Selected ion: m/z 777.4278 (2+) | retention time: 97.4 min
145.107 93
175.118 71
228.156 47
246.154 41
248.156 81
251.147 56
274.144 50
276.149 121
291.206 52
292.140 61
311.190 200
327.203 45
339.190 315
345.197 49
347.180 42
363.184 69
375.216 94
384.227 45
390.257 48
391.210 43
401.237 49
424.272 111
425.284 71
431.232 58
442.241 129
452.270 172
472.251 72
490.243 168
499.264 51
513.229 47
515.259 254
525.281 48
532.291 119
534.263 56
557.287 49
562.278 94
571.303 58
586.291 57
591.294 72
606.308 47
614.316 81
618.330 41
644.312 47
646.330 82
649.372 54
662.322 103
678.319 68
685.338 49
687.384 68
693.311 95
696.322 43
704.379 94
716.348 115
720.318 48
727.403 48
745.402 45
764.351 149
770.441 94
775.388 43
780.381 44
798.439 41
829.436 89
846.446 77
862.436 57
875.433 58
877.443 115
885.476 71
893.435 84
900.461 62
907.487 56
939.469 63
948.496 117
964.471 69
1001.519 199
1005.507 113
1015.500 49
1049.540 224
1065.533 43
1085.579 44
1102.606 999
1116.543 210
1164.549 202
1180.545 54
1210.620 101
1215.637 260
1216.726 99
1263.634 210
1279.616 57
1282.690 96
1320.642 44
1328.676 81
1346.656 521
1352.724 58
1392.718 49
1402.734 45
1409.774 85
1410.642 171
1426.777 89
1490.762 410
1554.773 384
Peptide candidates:
1. (itraq4)-GHLPVIFNPPYR (98%)
Modifications: an iTRAQ 4-plex tag on the N-terminus
Molecular formula: C72[13C]3H112N19[15N]O16
Theoretical neutral mass: 1552.8636 Da
Matched intensity: 23%
Bond coverage: 6 of 11
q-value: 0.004
Protein match: Probable inorganic carbon transporter subunit DabA (dabA, B5ERS0)
Residues: 378-389
Protein's organism: Acidithiobacillus ferrooxidans
Fragment assignments: 175.118: y1, 532.291: y4, 646.330: y5, 1102.606: y9, 1352.724: y11, 339.190: b2, 452.270: b3, 515.259: y4-NH3, 1085.579: y9-NH3, 311.190: a2, 424.272: a3, 472.251: int(IFNP)

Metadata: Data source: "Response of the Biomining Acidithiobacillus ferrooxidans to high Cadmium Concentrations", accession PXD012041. Taxon: Acidithiobacillus ferrooxidans ATCC 53993. Sample details: strain: ATCC 53993; material: cells; itraq mix: control (114), adapted to 100 mM CdSO4 (115), 60 min shock in 75 mM CdSO4 (116). Proteins were cut into peptides with trypsin. The mass spectrometer used for acquisition was TripleTOF 5600.